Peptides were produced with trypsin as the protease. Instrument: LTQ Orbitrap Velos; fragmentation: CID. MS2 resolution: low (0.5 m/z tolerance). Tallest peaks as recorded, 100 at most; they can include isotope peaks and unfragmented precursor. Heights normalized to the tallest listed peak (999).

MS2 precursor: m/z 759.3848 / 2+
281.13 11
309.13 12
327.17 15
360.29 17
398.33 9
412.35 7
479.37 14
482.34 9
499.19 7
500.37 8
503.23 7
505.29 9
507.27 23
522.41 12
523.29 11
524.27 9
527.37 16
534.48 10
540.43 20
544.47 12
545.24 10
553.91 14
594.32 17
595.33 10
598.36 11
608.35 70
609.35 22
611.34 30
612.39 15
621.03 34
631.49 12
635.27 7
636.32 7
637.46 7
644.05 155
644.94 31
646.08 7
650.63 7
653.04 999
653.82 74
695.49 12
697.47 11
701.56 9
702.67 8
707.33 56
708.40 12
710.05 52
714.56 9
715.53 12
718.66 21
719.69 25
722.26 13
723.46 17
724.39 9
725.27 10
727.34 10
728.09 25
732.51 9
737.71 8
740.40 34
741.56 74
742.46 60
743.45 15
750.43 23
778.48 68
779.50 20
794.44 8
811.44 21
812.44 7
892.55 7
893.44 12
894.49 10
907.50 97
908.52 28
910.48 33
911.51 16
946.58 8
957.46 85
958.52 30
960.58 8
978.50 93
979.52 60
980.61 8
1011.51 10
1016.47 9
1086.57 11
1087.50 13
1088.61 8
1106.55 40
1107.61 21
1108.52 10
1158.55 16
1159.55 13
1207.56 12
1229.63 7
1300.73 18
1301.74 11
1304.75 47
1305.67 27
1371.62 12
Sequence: VNPTQAEAVTM[Oxidation]AAAK
How sure: high
PTMs: oxidation on M11
Error: -0.3 ppm
Share of listed intensity explained: 65%
Bonds covered: 9 of 14
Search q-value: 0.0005
Ion assignments:
m/z 507.27: y5
m/z 540.43: b5
m/z 608.35: y6
m/z 609.35: y6+i
m/z 611.34: b6
m/z 612.39: b6+i
m/z 644.05: y13-H2O(2+)
m/z 653.04: y13(2+)
m/z 707.33: y7
m/z 708.40: y7+i
m/z 710.05: y14(2+)
m/z 740.40: b7
m/z 750.43: prec-H2O(2+)
m/z 778.48: y8
m/z 779.50: y8+i
m/z 811.44: b8
m/z 812.44: b8+i
m/z 907.50: y9
m/z 908.52: y9+i
m/z 910.48: b9
m/z 911.51: b9+i
m/z 978.50: y10
m/z 979.52: y10+i
m/z 1106.55: y11
m/z 1107.61: y11+i
m/z 1304.75: y13
m/z 1305.67: y13+i